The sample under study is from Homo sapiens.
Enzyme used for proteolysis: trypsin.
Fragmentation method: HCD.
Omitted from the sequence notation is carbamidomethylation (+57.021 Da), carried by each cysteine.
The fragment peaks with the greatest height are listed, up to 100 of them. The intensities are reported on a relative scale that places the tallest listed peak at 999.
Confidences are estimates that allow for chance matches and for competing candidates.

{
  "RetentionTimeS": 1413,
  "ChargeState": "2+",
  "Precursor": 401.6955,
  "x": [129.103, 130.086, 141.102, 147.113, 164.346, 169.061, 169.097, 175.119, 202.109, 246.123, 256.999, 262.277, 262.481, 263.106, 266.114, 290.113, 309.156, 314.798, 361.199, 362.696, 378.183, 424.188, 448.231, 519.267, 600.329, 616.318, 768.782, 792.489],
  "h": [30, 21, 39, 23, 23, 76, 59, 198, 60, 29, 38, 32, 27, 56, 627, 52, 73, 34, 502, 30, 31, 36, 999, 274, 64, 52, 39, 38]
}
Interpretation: EGPASWR (99%)
Formula: C35H51N11O11 | Bonds covered: 5 of 6 | Source protein: Zinc finger protein 786 (ZNF786, Q8N393) | Location: 321-327 | Stretches of unproven order: E1-G2
Fragment matches:
y1: 175.119
y2: 361.199
y3: 448.231
y4: 519.267
y5: 616.318
b2-H2O: 169.061
b3-H2O: 266.114
b5-H2O: 424.188
int. PA-CO: 141.102
int. PA: 169.097